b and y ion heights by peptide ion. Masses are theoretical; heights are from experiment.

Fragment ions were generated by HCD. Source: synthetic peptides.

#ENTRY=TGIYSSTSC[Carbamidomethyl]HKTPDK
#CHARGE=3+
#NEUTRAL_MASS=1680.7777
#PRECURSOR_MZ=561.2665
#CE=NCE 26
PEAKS
mz:147.113 | rel_int:2 | id:y1
mz:159.076 | rel_int:8 | id:b2
mz:272.160 | rel_int:15 | id:b3
mz:359.193 | rel_int:4 | id:y3
mz:435.224 | rel_int:2 | id:b4
mz:460.240 | rel_int:2 | id:y4
mz:537.256 | rel_int:2 | id:y9 2+
mz:580.772 | rel_int:10 | id:y10 2+
mz:624.288 | rel_int:41 | id:y11 2+
mz:705.820 | rel_int:100 | id:y12 2+
mz:762.362 | rel_int:16 | id:y13 2+
mz:768.343 | rel_int:1 | id:b14 2+
mz:790.872 | rel_int:13 | id:y14 2+

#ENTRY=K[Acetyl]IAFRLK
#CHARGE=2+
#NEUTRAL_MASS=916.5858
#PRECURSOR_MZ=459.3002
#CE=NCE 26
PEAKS
mz:147.113 | rel_int:4 | id:y1
mz:260.197 | rel_int:1 | id:y2
mz:284.197 | rel_int:16 | id:b2
mz:329.705 | rel_int:2 | id:b5 2+
mz:355.234 | rel_int:6 | id:b3
mz:374.247 | rel_int:1 | id:y6 2+
mz:386.247 | rel_int:1 | id:b6 2+
mz:416.298 | rel_int:4 | id:y3
mz:563.366 | rel_int:12 | id:y4
mz:634.404 | rel_int:100 | id:y5
mz:658.404 | rel_int:4 | id:b5
mz:747.488 | rel_int:16 | id:y6
mz:771.488 | rel_int:4 | id:b6

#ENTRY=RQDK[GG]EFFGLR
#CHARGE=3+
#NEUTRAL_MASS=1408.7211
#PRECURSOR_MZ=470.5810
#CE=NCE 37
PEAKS
mz:175.119 | rel_int:35 | id:y1
mz:246.650 | rel_int:2 | id:y4 2+
mz:285.167 | rel_int:12 | id:b2
mz:288.203 | rel_int:6 | id:y2
mz:321.670 | rel_int:2 | id:b4 2+
mz:345.224 | rel_int:77 | id:y3
mz:386.191 | rel_int:2 | id:b5 2+
mz:400.194 | rel_int:76 | id:b3
mz:492.293 | rel_int:100 | id:y4
mz:639.361 | rel_int:57 | id:y5
mz:642.332 | rel_int:4 | id:b4
mz:768.404 | rel_int:14 | id:y6
mz:771.374 | rel_int:9 | id:b5
mz:918.443 | rel_int:1 | id:b6

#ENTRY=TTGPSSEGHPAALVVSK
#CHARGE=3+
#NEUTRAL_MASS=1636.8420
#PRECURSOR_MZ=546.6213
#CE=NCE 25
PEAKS
mz:203.103 | rel_int:23 | id:b2
mz:234.145 | rel_int:3 | id:y2
mz:333.213 | rel_int:2 | id:y3
mz:392.750 | rel_int:6 | id:y8 2+
mz:489.790 | rel_int:2 | id:y10 2+
mz:554.311 | rel_int:2 | id:y11 2+
mz:597.828 | rel_int:6 | id:y12 2+
mz:641.344 | rel_int:9 | id:y13 2+
mz:689.870 | rel_int:20 | id:y14 2+
mz:718.381 | rel_int:100 | id:y15 2+
mz:768.904 | rel_int:6 | id:y16 2+
mz:784.493 | rel_int:6 | id:y8

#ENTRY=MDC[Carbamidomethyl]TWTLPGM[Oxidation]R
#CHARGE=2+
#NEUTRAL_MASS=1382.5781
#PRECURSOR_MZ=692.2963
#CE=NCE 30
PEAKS
mz:175.119 | rel_int:6 | id:y1
mz:247.075 | rel_int:18 | id:b2
mz:407.105 | rel_int:22 | id:b3
mz:476.229 | rel_int:100 | id:y4
mz:508.153 | rel_int:6 | id:b4
mz:569.263 | rel_int:1 | id:y9 2+
mz:589.313 | rel_int:29 | id:y5
mz:690.360 | rel_int:60 | id:y6
mz:876.440 | rel_int:38 | id:y7
mz:977.487 | rel_int:18 | id:y8
mz:1137.518 | rel_int:6 | id:y9
mz:1252.545 | rel_int:3 | id:y10

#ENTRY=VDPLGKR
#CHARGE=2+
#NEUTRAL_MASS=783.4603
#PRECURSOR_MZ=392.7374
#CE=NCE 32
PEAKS
mz:175.119 | rel_int:38 | id:y1
mz:215.103 | rel_int:14 | id:b2
mz:237.163 | rel_int:1 | id:y4 2+
mz:285.690 | rel_int:76 | id:y5 2+
mz:303.214 | rel_int:3 | id:y2
mz:343.203 | rel_int:12 | id:y6 2+
mz:360.235 | rel_int:60 | id:y3
mz:473.319 | rel_int:52 | id:y4
mz:570.372 | rel_int:100 | id:y5
mz:685.399 | rel_int:11 | id:y6